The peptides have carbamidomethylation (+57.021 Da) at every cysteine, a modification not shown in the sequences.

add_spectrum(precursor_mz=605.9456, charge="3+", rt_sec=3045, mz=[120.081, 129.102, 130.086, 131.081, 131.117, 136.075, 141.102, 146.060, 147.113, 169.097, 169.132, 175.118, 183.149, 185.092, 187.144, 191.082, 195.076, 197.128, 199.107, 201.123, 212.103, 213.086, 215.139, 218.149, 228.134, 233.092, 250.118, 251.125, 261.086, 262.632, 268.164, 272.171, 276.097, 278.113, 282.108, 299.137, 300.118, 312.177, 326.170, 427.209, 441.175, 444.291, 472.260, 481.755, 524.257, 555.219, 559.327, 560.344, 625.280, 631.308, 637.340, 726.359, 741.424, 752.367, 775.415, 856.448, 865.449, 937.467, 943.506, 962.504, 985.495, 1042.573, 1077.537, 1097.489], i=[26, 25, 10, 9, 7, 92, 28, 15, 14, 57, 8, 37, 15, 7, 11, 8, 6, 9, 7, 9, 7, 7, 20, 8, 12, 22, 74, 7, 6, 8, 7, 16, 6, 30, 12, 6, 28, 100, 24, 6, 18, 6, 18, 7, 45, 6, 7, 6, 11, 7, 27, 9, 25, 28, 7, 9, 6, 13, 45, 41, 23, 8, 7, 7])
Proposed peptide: NYYNPSDPIDIPN[Deamidated]HR, 0.99
Modifications: deamidation on N13
Calculated monoisotopic mass: 1814.8224 Da
Error: -4.1 ppm
Matched intensity: 54%
Bonds covered: 12 of 14
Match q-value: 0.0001
Protein match: Piwi-like protein 1 (Piwil1, Q9JMB7)
Protein positions: 232-246
Taxon: Mus musculus
Order not shown by the fragments: N1-Y2, P5-S6
Fragment matches:
  312.177 y2
  136.075 imm(Y)
  250.118 a2
  524.257 y4
  962.504 y8
  175.118 y1
  278.113 b2
  300.118 int. PSD
  752.367 y6
  637.340 y5
  326.170 int. DPI
  441.175 b3
  282.108 int. PSD-H2O
  625.280 int. PSDPID
  262.632 y4++
  185.092 int. PS
  631.308 y11++
  212.103 int. NP
  1077.537 y9
  481.755 y8++
  213.086 int. DP
  261.086 b2-NH3
  427.209 y3
  865.449 y7
  555.219 b4

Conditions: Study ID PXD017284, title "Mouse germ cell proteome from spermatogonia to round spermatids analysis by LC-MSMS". The sample material stems from Mus musculus. Enzymatic digestion was performed using trypsin. The mass spectrometer used was Q Exactive HF, with HCD as the fragmentation method.